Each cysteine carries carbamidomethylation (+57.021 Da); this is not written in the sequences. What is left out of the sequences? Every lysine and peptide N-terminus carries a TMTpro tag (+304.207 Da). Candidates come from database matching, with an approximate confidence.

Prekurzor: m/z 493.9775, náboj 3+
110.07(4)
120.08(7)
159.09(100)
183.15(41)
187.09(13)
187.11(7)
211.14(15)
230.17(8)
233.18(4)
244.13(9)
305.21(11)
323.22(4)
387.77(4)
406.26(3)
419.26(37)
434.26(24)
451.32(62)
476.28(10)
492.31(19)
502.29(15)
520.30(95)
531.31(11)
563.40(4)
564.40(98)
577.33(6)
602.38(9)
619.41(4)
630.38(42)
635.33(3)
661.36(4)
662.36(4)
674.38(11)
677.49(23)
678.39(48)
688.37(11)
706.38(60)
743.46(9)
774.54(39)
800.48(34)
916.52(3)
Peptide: NTWPILK
P(correct): 99%
Calculated monoisotopic mass: 1478.9106 Da
Intensity explained: 74%
Cleavages seen: 6 of 6
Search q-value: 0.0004
Source protein: Phosphatidylinositol 4,5-bisphosphate 5-phosphatase A (Inpp5j, Q9JMC1)
Residues: 634-640
Order taken from the database: none
Ions assigned:
immonium W: 159.09
int(PI-CO): 183.15
int(PI): 211.14
tag ion: 305.21
y_4^2: 387.77
b_1: 419.26
y_1: 451.32
a_2: 492.31
b_2-H2O: 502.29
b_2: 520.30
y_2: 564.40
y_3: 677.49
a_3: 678.39
b_3-H2O: 688.37
b_3: 706.38
y_4: 774.54
b_5: 916.52

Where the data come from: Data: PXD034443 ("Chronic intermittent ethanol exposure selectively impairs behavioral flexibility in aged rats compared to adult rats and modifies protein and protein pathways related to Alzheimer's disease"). The sample under study is from Rattus norvegicus. Conditions of this sample: material: hippocampus; time: young adult (8 weeks old at start); tmt mix: ethanol gavage and water gavage rats; fraction: 19. Proteins were cut into peptides with trypsin. Instrument for these spectra: Q Exactive HF.